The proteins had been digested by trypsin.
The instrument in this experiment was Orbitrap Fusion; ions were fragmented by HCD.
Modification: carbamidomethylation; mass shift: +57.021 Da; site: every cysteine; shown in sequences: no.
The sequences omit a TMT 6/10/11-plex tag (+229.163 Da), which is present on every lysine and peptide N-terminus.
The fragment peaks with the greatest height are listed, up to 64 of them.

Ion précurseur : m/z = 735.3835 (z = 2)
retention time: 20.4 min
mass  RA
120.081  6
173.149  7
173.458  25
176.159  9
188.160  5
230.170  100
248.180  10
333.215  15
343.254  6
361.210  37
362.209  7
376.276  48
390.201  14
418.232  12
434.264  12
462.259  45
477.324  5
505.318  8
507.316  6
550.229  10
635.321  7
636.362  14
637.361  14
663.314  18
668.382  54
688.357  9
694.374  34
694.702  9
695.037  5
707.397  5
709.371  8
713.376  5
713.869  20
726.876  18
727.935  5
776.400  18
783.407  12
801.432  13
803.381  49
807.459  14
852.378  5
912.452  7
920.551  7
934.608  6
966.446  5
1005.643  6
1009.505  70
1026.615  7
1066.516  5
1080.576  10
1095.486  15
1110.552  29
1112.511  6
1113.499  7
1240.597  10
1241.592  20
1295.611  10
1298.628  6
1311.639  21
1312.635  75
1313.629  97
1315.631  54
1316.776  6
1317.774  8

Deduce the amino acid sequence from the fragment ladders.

For precursor m/z 735.3835 and charge 2+: neutral mass 1468.752 Da.

y ladder as read from the C-terminus, with water plus a proton (19.018) as the base:
y1 376.276: +357.258 = K(+229.16)
y2 477.324: +101.048 = T
y3 637.361: +160.037 = C(+57.02)
y4 694.374: +57.013 = G
y5 807.459: +113.085 = L/I
y6 920.551: +113.092 = L/I
y7 1080.576: +160.025 = C(+57.02)
From the last y ion to the intact peptide (MH+): 389.18 = C(+57.02) with the terminal +229.16

The b series goes from the N-terminus, and its starting value is a proton (1.007):
b1 390.201: +389.194 = C(+57.02) with the terminal +229.16
b2 550.229: +160.028 = C(+57.02)
b3 663.314: +113.085 = L/I
b4 776.400: +113.086 = L/I

Calculated mass 1468.761 Da; matched peptide CCLIGCTK. Note that the steps do not separate L from I.

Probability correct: 90%
Fragment assignments: {"whole tag": 230.170, "a1": 362.209, "y1": 376.276, "b1": 390.201, "y2": 477.324, "b2": 550.229, "a3": 635.321, "y3": 637.361, "b3": 663.314, "y4": 694.374, "precursor-NH3^2+": 726.876, "b4": 776.400, "y5": 807.459, "y6": 920.551, "y7": 1080.576}